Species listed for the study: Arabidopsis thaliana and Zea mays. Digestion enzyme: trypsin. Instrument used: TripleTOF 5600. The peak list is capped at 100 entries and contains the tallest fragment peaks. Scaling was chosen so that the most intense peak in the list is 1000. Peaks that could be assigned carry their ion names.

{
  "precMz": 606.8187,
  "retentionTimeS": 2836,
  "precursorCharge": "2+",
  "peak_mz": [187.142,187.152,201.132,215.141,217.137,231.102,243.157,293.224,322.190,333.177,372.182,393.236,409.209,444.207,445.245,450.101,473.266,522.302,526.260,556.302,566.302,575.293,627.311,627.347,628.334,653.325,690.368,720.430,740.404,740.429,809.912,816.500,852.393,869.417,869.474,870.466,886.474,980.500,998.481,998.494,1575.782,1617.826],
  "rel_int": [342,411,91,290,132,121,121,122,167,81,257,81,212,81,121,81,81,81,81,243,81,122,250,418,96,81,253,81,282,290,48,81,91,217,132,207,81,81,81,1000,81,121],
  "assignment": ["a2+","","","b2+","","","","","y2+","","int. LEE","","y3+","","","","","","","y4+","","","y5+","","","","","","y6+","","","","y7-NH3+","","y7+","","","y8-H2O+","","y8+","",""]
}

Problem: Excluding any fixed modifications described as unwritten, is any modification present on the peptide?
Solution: No modification to report.

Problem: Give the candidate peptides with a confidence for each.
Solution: TLEEIAFSFR 99%

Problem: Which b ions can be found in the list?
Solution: b2.

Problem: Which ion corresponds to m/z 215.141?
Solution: What appears at m/z 215.141 is b2+, namely the first 2 residues (TL), charge 1+.

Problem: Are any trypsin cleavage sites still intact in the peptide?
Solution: No, none.

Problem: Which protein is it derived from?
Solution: Sugar transporter ERD6-like 4 (Zm00014a_003766, A0A3L6DTD2, Zea mays), residues 497 to 506 (other genes whose proteins hold it: 2).